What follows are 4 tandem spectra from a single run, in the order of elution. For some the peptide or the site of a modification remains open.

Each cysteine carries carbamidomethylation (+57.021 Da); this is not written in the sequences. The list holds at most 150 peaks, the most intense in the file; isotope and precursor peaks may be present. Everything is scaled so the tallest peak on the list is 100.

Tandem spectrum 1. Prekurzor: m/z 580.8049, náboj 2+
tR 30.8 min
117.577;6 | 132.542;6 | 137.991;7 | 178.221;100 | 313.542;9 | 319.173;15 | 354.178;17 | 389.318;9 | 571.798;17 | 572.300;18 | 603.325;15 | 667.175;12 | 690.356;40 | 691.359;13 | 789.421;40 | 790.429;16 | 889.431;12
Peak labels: y3 319.173 | b2-H2O 354.178 | prec-H2O^2+ 571.798 | prec-NH3^2+ 572.300 | y6 603.325 | y7 690.356 | y7 isotope 691.359 | y8 789.421 | y8 isotope 790.429
Best hit: EK[GG]VSGQVGSR
Confidence: fairly confident
Runners-up: none
Modified residues: a diglycine remnant of ubiquitin on K2; Calculated monoisotopic mass: 1159.5945 Da; Explained intensity: 54%; Cleavages seen: 4 of 9

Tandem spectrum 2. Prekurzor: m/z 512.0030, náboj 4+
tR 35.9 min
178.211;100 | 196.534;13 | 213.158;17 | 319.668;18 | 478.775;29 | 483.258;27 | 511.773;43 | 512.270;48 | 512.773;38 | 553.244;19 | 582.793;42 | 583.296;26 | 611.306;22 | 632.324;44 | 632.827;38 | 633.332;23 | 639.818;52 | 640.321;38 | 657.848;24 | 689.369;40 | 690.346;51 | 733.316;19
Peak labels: b5 553.244 | y5-H2O 632.324 | y5-H2O isotope 633.332 | y10^2+ 639.818 | y10^2+ isotope 640.321 | y11^2+ 690.346
Best hit: VSHDNLTVERDESSSK[GG]K
Confidence: tentative
Runners-up: VSHDNLTVERDESSSKK[GG] (doubtful)

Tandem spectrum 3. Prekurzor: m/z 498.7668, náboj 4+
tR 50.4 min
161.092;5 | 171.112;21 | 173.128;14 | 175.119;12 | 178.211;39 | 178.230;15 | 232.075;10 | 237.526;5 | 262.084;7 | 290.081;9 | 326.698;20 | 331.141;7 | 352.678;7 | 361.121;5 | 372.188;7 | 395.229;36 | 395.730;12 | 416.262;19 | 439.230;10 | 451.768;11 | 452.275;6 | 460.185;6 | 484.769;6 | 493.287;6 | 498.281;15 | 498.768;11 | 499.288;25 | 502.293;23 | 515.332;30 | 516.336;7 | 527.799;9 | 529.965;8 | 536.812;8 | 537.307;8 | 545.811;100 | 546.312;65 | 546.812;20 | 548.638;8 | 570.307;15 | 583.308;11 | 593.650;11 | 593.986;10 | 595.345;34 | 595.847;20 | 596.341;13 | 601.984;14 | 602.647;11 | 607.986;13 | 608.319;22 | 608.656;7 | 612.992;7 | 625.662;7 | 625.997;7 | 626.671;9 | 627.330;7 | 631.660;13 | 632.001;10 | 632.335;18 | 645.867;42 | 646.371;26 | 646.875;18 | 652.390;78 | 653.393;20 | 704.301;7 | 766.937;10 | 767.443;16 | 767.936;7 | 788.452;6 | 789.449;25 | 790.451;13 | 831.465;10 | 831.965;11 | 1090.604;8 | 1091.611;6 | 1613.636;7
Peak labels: b2 171.112 | y1 175.119 | internal-AC 232.075 | internal-CE-CO 262.084 | internal-CE 290.081 | y5^2+ 326.698 | b3 331.141 | internal-ACE 361.121 | internal-EK[GG] 372.188 | y6^2+ 395.229 | y6^2+ isotope 395.730 | y3 416.262 | internal-STLH 439.230 | y7^2+ 451.768 | b4 460.185 | y8-H2O^2+ 493.287 | prec^4+ 498.768 | y8^2+ 502.293 | y4 515.332 | y4 isotope 516.336 | y9-H2O^2+ 536.812 | y9^2+ 545.811 | y9^2+ isotope 546.312 | y9^2+ 2nd isotope 546.812 | y10^2+ 595.345 | y10^2+ isotope 595.847 | y14^3+ 607.986 | y14^3+ isotope 608.319 | y14^3+ 2nd isotope 608.656 | y15^3+ 631.660 | y11^2+ 645.867 | y11^2+ isotope 646.371 | y11^2+ 2nd isotope 646.875 | y5 652.390 | y5 isotope 653.393 | y12^2+ 766.937 | y12^2+ isotope 767.443 | y6 789.449 | y6 isotope 790.451 | y13^2+ 831.465 | y13^2+ isotope 831.965 | y9 1090.604 | y9 isotope 1091.611
Best hit: VACEK[GG]TVSTLHHVLQR
Confidence: confident
Runners-up: none
Modified residues: a diglycine remnant of ubiquitin on K5; Calculated monoisotopic mass: 1991.0371 Da; Explained intensity: 71%; Cleavages seen: 14 of 15

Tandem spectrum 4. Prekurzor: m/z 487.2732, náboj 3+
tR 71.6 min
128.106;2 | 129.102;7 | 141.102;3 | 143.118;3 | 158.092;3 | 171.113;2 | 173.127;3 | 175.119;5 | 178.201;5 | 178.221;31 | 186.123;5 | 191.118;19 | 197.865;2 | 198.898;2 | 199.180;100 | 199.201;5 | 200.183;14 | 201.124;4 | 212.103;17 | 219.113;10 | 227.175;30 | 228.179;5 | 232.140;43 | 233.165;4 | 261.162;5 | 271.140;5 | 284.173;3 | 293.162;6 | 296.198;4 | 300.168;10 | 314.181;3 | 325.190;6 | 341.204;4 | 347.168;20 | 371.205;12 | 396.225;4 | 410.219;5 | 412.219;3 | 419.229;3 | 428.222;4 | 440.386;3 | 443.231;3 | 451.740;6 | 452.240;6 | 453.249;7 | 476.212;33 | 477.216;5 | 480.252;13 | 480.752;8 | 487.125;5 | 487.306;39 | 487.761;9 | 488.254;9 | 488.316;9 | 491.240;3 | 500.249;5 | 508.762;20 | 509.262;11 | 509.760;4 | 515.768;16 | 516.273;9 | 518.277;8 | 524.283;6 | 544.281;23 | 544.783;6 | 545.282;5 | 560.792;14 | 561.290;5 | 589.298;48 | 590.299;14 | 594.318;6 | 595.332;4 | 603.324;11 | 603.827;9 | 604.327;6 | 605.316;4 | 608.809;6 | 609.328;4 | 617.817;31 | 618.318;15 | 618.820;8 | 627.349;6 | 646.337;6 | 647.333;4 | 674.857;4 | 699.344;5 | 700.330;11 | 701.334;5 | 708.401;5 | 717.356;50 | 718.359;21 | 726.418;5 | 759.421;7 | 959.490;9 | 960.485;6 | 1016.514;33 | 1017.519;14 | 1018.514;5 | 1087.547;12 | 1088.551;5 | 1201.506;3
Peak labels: y1-NH3 158.092 | y1 175.119 | b8^2+ 480.252 | b8^2+ isotope 480.752 | b9-NH3^2+ 500.249 | b9^2+ 508.762 | b9^2+ isotope 509.262 | b9^2+ 2nd isotope 509.760 | b8 959.490 | b9 1016.514 | b9 isotope 1017.519 | b9 2nd isotope 1018.514
Best hit: KM[Oxidation]DKTIPEGRIR
Confidence: leaning
Runners-up: none

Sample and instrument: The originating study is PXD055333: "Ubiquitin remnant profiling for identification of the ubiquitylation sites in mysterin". Biological source: Homo sapiens. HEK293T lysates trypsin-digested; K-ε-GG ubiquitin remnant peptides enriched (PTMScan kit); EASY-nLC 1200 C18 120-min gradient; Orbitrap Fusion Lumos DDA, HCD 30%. The sample: strain: HEK293T; material: cells; genotype: mysterin wild type overexpression; extract: K-ε-GG ubiquitin remnant peptide enrichment. The peptides result from digestion with trypsin. Peptides were fragmented with HCD and the spectra were recorded on Orbitrap Fusion Lumos.